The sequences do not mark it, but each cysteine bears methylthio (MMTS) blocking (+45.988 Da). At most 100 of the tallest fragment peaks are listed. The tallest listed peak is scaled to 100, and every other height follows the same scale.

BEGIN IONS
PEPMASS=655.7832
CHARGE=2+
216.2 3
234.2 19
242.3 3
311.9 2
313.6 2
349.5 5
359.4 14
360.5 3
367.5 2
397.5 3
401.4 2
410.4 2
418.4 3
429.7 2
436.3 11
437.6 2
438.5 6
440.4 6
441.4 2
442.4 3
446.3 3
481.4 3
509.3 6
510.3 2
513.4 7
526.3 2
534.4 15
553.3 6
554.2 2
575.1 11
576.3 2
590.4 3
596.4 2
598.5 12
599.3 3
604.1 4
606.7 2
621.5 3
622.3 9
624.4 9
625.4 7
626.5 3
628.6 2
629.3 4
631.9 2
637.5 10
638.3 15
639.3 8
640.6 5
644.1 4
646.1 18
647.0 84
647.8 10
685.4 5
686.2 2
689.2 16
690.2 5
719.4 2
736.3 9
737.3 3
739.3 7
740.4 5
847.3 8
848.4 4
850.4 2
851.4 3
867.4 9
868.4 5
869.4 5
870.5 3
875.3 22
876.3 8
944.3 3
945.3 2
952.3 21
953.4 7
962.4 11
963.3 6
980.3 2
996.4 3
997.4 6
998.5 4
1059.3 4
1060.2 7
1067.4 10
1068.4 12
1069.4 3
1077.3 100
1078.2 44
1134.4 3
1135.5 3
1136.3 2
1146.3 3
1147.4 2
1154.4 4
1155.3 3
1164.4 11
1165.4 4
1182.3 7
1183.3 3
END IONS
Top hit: RSDSENWSDSK (very strong)
Elemental formula: C52H79N17O23; Share of listed intensity explained: 56%; Protein: Eukaryotic initiation factor 4A (BEMITA_LOCUS11652, A0A9P0CFY4); Protein positions: 32-42; Residues whose order the peaks leave open: none
Peak annotations: 234.2 y2, 436.3 y4, 446.3 b4, 534.4 y9^2+, 575.1 b5, 576.3 b5 M+1, 622.3 y5, 647.0 p-H2O^2+, 689.2 b6, 690.2 b6 M+1, 736.3 y6, 737.3 y6 M+1, 875.3 b7, 876.3 b7 M+1, 944.3 b8-H2O, 952.3 y8, 953.4 y8 M+1, 962.4 b8, 963.3 b8 M+1, 1067.4 y9, 1077.3 b9, 1078.2 b9 M+1, 1146.3 b10-H2O, 1154.4 y10, 1155.3 y10 M+1, 1164.4 b10, 1165.4 b10 M+1

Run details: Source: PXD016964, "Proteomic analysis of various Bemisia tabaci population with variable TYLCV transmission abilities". The sample was obtained from Bemisia tabaci. Adults ground in liquid nitrogen, TCA-acetone precipitation, urea solubilisation, DTT reduction, MMTS blocking, trypsin digestion, SPE desalting; nanoLC C18 on LTQ Orbitrap Velos, top-10 DDA, triplicate injections with blanks. Conditions of this sample: material: whole adult insects; medium: cotton seedlings. The protease here was trypsin. Source instrument: LTQ Orbitrap Velos. Expect fragment mass errors of up to 0.5 m/z.